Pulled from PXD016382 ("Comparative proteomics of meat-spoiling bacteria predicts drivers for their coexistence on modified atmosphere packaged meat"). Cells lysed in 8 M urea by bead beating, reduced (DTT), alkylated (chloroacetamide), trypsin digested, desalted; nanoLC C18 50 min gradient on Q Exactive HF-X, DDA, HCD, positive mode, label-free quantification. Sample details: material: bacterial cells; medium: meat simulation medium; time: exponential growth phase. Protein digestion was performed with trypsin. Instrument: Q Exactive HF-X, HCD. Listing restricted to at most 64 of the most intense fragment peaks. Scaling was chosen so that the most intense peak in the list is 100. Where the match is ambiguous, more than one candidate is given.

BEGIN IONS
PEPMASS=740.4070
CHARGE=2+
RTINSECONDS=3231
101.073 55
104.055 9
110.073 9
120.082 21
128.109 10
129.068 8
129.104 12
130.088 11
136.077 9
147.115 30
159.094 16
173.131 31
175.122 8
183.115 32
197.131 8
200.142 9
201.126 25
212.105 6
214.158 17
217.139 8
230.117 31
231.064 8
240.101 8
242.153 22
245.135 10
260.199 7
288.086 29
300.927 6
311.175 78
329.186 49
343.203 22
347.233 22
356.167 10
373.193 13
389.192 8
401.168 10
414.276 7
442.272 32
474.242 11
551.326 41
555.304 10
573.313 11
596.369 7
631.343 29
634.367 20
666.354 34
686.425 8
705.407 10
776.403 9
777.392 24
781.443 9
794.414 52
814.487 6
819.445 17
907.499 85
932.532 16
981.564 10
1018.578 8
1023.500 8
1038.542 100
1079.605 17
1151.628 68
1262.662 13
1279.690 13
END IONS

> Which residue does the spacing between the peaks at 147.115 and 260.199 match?
The gap comes to 113.084. The residue that fits is leucine or isoleucine (L/I), residue mass 113.084.

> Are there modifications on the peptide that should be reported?
No reportable modification.

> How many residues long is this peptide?
13 amino acid residues.

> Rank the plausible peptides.
VTQLMIQDGFSIK (confidence 0.99)

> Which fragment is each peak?
147.115: y1 | 260.199: y2 | 347.233: y3 | 551.326: y5 | 666.354: y6 | 794.414: y7 | 907.499: y8 | 1038.542: y9 | 1151.628: y10 | 1279.690: y11 | 201.126: b2 | 329.186: b3 | 442.272: b4 | 573.313: b5 | 129.104: y1-H2O | 130.088: y1-NH3 | 776.403: y7-H2O | 777.392: y7-NH3 | 1262.662: y11-NH3 | 631.343: y11-H2O++ | 183.115: b2-H2O | 311.175: b3-H2O | 555.304: b5-H2O | 173.131: a2 | 414.276: a4 | 212.105: int. TQ-H2O | 214.158: int. QL-CO | 217.139: int. LM-CO | 230.117: int. TQ | 242.153: int. QL | 245.135: int. LM | 343.203: int. TQL | 373.193: int. QLM | 474.242: int. TQLM | 101.073: Imm-Q | 104.055: Imm-M | 120.082: Imm-F

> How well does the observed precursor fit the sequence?
The expected m/z is 740.3974, making the error +12.9 ppm.

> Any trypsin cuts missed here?
None present.

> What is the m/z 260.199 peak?
At m/z 260.199 the ion is y2, which denotes the last 2 residues (IK), charge 1+.